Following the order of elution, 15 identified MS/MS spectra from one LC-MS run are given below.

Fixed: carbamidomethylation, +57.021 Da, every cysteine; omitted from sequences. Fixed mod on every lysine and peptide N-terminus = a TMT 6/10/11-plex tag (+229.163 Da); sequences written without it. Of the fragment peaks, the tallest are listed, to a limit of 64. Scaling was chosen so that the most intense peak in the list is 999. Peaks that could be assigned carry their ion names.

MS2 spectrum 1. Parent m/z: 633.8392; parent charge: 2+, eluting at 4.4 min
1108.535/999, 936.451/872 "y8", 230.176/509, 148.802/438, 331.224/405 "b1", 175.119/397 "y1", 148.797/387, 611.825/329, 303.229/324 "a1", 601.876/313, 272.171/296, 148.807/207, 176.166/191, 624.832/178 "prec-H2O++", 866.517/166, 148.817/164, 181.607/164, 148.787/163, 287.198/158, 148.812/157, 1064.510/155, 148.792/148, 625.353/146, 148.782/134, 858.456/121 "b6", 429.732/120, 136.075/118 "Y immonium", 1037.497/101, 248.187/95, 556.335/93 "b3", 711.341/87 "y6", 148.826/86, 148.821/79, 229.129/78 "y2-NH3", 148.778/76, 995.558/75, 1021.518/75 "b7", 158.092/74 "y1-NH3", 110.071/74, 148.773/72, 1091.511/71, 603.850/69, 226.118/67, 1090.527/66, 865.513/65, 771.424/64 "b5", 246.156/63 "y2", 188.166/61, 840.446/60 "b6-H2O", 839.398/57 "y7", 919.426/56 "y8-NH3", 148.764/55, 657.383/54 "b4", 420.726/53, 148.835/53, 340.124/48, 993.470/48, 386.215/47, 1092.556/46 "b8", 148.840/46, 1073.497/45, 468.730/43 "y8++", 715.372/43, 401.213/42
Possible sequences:
  TPQTNSYAR (0.99)
Chemical formula: C51[13C]4H88N15[15N]O18 | Monoisotopic mass: 1265.6567 Da | Order taken from the database: none

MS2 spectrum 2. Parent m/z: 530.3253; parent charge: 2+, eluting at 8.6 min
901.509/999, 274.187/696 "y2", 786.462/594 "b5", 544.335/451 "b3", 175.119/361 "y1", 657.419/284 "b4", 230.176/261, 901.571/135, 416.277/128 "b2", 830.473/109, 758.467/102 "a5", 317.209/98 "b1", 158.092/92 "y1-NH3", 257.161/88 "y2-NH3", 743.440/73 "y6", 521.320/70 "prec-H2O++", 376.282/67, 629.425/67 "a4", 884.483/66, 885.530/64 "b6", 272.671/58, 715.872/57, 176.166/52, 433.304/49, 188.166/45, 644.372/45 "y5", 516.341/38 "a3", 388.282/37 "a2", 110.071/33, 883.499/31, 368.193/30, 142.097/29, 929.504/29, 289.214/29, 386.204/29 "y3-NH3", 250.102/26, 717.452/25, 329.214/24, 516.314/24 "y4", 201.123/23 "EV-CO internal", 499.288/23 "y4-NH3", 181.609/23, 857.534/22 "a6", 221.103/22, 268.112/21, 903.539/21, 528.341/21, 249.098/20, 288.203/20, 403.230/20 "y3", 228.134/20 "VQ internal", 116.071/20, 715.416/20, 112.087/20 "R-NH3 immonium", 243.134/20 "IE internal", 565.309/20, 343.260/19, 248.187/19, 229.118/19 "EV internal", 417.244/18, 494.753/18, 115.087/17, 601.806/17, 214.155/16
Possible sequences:
  SVQIEVR (0.98)
Chemical formula: C43[13C]4H83N12[15N]O14 | Monoisotopic mass: 1058.6287 Da | Order taken from the database: none

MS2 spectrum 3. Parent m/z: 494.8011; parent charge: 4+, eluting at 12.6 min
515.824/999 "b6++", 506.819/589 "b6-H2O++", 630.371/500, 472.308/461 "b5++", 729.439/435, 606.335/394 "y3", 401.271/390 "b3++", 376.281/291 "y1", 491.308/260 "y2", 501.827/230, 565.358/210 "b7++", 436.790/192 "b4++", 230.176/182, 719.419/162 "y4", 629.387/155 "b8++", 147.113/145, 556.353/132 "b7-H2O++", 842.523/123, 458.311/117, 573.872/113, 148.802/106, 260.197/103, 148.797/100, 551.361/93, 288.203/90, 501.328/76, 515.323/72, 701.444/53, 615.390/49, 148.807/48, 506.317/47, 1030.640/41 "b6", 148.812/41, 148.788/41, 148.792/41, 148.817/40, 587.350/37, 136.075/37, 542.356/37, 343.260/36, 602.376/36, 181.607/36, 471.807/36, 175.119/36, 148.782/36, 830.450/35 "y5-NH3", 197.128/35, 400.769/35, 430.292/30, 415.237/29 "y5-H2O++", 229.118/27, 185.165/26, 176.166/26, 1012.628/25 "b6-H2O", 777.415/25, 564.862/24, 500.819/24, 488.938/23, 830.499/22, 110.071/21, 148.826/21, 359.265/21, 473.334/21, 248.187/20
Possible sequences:
  KVDAASVQLDDK (0.99)
Chemical formula: C78[13C]12H153N18[15N]3O27 | Monoisotopic mass: 1975.1558 Da | Order taken from the database: K1-D3

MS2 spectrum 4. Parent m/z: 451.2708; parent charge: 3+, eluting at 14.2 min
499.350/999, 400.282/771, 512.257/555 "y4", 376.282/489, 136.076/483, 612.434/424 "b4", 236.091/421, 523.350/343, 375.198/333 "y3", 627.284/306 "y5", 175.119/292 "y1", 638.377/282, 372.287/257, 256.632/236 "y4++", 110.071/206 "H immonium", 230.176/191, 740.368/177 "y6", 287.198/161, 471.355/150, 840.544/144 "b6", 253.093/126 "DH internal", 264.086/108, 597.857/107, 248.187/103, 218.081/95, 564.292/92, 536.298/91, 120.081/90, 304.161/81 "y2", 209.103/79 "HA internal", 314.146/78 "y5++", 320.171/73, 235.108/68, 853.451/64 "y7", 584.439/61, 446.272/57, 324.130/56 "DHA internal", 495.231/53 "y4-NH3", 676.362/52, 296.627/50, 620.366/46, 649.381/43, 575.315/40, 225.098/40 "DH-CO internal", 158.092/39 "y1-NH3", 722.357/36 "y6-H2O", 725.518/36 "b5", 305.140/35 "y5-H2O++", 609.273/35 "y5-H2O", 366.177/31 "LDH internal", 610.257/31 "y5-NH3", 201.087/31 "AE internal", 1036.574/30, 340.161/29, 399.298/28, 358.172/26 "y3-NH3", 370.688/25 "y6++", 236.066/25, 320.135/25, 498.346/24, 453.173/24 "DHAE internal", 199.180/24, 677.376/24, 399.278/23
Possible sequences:
  GIVLLDHAER (0.99)
Chemical formula: C57[13C]4H103N16[15N]O17 | Monoisotopic mass: 1350.7822 Da | Order taken from the database: G1-V3

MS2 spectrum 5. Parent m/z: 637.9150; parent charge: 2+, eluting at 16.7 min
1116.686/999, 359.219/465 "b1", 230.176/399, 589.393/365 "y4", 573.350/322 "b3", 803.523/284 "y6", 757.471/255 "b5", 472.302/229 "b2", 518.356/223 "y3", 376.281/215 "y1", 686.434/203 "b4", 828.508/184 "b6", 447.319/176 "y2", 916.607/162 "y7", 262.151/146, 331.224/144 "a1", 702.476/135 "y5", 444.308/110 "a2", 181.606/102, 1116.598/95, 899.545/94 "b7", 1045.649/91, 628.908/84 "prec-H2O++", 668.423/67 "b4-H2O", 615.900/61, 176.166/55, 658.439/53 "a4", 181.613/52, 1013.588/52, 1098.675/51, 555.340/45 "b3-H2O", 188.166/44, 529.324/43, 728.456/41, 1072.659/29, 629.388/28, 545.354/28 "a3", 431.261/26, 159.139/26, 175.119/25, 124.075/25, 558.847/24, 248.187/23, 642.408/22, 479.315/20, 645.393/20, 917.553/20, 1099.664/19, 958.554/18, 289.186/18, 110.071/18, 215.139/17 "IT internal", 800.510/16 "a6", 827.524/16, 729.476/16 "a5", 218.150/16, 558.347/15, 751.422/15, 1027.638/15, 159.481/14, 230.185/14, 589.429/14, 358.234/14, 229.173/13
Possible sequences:
  EITIAAAK (0.99)
Chemical formula: C52[13C]8H105N11[15N]2O16 | Monoisotopic mass: 1273.8011 Da | Order taken from the database: none

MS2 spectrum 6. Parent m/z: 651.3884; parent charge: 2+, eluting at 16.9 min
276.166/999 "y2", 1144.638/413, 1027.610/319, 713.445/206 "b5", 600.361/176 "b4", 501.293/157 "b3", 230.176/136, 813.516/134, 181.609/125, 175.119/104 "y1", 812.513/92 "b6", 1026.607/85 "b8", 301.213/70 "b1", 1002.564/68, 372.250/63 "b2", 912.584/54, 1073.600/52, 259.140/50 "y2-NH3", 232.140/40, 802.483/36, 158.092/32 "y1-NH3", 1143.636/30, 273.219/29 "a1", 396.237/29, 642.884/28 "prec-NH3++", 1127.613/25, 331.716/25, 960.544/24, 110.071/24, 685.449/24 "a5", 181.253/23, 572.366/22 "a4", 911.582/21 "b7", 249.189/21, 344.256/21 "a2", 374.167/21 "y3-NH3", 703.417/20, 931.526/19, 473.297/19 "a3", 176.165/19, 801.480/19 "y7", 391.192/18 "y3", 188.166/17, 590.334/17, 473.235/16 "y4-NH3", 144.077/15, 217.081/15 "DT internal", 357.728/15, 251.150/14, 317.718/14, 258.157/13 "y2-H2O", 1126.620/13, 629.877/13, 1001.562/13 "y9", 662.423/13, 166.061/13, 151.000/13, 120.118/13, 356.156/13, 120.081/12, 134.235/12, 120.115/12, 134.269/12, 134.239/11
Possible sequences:
  AAEVLVVDTR (0.99)
Chemical formula: C54[13C]4H101N14[15N]O18 | Monoisotopic mass: 1300.7554 Da | Order taken from the database: none

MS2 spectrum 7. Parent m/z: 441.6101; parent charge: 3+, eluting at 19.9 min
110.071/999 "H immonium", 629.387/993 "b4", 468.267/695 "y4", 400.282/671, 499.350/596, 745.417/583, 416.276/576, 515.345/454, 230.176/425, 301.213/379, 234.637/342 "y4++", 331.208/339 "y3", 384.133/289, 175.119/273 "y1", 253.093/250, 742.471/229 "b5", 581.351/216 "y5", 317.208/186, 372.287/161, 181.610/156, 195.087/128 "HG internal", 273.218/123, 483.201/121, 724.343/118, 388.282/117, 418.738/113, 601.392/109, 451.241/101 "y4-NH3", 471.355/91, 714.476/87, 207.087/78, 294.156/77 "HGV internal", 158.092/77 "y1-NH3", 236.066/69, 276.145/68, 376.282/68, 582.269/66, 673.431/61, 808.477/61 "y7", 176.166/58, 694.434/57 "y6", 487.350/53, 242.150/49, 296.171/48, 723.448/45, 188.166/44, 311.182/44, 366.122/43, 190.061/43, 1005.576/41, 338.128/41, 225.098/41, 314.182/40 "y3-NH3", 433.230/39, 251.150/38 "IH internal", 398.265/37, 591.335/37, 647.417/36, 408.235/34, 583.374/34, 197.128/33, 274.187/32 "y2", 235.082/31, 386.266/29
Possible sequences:
  SVVNLIHGVR (0.99)
Chemical formula: C56[13C]4H104N17[15N]O15 | Monoisotopic mass: 1321.8033 Da | Order taken from the database: S1-V3

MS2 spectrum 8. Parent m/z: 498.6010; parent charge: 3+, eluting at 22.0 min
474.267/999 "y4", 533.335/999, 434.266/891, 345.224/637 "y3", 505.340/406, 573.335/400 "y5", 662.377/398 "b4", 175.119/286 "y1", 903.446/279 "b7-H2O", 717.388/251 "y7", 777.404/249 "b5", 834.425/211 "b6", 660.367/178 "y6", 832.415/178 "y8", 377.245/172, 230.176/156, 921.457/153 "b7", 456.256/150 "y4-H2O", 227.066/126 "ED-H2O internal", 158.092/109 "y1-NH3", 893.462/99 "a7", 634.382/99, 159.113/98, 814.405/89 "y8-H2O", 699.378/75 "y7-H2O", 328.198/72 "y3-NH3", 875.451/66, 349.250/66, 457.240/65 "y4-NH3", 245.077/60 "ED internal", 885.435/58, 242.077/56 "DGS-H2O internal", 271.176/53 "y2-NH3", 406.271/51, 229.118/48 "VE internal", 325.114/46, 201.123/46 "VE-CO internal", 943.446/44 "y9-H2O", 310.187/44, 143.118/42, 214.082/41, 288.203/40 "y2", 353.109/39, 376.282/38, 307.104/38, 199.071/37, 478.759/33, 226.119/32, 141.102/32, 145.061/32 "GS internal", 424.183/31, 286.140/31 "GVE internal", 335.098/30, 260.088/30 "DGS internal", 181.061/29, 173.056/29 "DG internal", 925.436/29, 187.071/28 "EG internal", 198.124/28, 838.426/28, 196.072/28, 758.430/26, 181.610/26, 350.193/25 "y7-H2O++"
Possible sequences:
  FGVEDGSVEGLR (0.99)
Chemical formula: C62[13C]4H105N16[15N]O22 | Monoisotopic mass: 1492.7725 Da | Order taken from the database: F1-E4

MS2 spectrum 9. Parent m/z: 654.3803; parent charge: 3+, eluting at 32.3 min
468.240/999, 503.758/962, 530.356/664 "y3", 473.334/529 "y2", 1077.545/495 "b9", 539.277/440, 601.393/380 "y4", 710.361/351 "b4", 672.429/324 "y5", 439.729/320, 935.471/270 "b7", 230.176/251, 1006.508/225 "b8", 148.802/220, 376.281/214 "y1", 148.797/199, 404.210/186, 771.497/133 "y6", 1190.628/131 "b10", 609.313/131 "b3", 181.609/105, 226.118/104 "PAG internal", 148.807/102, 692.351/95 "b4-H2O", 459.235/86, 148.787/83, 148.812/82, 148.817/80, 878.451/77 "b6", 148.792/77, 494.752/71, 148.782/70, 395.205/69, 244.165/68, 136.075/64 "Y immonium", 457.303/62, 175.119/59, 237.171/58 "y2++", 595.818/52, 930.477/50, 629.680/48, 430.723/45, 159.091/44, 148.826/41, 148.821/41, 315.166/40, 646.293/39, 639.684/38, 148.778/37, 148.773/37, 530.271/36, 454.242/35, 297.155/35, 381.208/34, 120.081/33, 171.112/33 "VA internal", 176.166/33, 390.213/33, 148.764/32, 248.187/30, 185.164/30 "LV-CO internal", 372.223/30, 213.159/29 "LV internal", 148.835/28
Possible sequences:
  YTDTPAGAALVAAGPK (0.99)
Chemical formula: C83[13C]8H147N19[15N]2O26 | Monoisotopic mass: 1960.1035 Da | Order taken from the database: Y1-D3, P5-A6

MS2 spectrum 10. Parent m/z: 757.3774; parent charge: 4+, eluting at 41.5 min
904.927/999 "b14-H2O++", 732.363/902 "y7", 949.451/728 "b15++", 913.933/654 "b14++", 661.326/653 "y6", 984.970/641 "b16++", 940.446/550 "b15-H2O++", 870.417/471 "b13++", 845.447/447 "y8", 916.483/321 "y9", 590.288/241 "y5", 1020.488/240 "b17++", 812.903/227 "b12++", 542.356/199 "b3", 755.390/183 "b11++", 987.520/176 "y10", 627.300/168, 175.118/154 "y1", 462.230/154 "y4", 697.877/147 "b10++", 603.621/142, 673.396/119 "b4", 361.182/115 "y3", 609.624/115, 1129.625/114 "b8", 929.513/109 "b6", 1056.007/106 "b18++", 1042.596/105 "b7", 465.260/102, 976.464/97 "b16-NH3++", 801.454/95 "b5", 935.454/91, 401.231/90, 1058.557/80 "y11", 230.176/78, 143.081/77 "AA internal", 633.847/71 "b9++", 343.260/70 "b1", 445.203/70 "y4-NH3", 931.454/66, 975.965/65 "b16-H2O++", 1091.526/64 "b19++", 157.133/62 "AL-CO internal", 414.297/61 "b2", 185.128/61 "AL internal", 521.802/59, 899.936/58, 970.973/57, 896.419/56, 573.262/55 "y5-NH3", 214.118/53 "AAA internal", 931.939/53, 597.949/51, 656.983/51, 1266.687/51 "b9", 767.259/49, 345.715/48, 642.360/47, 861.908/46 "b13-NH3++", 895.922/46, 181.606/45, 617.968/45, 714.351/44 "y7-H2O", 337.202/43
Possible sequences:
  LAQMQQLSHQDDDSAAAAALAAQTGER (0.99)
Chemical formula: C121[13C]4H205N38[15N]O46S | Monoisotopic mass: 3025.4726 Da | Order taken from the database: G25-E26

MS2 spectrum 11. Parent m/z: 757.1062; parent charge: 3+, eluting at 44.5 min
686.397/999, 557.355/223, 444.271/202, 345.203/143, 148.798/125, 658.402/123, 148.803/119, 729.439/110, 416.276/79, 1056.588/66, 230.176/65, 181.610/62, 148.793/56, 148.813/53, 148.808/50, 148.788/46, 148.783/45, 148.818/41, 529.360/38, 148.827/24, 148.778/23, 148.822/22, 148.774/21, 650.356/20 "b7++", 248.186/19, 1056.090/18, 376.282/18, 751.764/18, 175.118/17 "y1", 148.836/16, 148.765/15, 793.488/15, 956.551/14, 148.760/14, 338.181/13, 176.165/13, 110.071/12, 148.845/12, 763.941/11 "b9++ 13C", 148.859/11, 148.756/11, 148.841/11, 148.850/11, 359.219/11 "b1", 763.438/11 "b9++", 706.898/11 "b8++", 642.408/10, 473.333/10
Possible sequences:
  ENPDKEQLLVVNLSGR (0.90)
Chemical formula: C93[13C]8H171N25[15N]2O31 | Monoisotopic mass: 2268.2843 Da | Order taken from the database: N2-Q7, V10-G15

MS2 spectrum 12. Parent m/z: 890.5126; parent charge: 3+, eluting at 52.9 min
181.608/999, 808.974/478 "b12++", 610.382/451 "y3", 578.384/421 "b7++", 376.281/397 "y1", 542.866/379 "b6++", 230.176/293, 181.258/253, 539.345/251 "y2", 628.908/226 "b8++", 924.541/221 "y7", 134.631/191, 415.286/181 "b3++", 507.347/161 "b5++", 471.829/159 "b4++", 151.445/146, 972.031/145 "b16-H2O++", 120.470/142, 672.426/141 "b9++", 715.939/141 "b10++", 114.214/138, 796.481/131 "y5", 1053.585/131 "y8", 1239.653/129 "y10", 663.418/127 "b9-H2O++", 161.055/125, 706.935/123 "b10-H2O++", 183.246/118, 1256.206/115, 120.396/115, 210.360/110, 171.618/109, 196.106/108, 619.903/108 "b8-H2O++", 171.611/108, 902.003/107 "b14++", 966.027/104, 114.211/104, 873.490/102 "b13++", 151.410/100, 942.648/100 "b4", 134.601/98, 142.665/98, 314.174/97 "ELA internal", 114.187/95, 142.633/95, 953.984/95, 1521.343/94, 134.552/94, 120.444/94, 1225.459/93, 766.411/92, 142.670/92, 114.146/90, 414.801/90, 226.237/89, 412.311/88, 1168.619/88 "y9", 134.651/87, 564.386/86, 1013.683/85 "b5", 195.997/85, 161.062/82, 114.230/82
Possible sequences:
  LKELAAATSSADEGASVAYK (0.99)
Chemical formula: C109[13C]12H200N25[15N]3O38 | Monoisotopic mass: 2668.4892 Da | Order taken from the database: L1-E3, S16-V17

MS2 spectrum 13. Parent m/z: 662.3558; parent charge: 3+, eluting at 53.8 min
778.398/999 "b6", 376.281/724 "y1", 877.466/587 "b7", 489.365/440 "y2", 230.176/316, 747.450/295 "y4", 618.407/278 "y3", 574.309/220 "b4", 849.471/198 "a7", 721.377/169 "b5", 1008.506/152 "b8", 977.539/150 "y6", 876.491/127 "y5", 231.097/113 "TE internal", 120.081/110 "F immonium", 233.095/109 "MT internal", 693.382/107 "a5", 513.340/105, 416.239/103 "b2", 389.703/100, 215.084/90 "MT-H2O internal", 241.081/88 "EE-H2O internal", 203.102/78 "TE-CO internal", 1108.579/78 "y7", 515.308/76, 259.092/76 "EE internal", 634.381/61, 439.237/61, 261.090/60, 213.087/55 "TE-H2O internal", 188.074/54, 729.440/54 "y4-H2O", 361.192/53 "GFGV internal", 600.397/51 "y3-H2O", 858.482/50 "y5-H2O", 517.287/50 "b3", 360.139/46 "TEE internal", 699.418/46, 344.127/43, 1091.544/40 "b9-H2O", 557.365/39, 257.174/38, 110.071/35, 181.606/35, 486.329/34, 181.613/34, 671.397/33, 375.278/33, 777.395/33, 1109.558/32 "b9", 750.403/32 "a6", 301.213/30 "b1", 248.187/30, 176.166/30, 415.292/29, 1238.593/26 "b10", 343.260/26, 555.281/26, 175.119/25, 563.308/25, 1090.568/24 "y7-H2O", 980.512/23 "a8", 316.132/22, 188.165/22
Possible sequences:
  ADTGFGVMTEEELK (0.99)
Chemical formula: C81[13C]8H143N17[15N]2O29S | Monoisotopic mass: 1984.0229 Da | Order taken from the database: none

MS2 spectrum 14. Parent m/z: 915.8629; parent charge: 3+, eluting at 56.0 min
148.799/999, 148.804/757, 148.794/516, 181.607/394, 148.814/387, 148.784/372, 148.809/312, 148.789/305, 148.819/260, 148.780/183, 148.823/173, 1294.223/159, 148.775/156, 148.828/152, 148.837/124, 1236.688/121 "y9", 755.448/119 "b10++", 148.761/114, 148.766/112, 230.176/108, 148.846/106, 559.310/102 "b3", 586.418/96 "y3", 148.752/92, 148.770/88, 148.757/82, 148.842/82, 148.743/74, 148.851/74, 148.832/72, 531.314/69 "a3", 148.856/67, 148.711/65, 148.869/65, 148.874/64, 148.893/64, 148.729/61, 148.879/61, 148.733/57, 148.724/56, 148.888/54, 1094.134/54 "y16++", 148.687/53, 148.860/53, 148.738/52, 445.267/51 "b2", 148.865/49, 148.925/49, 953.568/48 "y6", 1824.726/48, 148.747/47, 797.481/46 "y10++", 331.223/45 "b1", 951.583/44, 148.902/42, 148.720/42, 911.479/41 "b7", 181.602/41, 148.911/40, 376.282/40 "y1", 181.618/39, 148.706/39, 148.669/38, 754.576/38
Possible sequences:
  TNNPPSAQIKPGEYGFPLK (0.90)
Chemical formula: C118[13C]12H204N27[15N]3O34 | Monoisotopic mass: 2744.5470 Da | Order taken from the database: P4-A7, Q8-I9, P11-E13, Y14-F16, P17-L18

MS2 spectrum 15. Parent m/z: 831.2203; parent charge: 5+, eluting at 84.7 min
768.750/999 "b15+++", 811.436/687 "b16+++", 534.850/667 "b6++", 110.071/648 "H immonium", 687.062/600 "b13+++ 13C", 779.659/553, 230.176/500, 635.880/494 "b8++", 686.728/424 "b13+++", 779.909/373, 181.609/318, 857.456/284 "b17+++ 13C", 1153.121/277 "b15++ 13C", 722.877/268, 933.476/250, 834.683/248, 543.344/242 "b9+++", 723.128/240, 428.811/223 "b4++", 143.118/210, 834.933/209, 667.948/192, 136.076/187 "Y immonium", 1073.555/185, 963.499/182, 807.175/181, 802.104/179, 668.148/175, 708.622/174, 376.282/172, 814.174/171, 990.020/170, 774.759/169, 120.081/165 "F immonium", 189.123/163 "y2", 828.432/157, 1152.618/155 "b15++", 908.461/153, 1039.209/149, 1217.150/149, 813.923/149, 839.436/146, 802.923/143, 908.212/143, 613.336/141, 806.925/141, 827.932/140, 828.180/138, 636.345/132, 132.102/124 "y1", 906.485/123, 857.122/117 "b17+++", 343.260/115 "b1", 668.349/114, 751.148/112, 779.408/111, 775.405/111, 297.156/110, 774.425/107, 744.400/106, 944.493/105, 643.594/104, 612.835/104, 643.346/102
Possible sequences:
  IVGKPDSDKPSMDMDQHFNGINHTFEYGDGI (0.90)
Chemical formula: C174[13C]12H282N43[15N]3O57S2 | Monoisotopic mass: 4151.0337 Da | Order taken from the database: V2-K4, P5-D6, S7-D8, P10-D13, M14-D15, F18-D29

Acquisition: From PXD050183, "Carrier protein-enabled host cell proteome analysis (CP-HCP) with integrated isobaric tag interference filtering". organism=Escherichia coli. The digestion used trypsin. The spectra come from Orbitrap Fusion, and fragmentation was by HCD.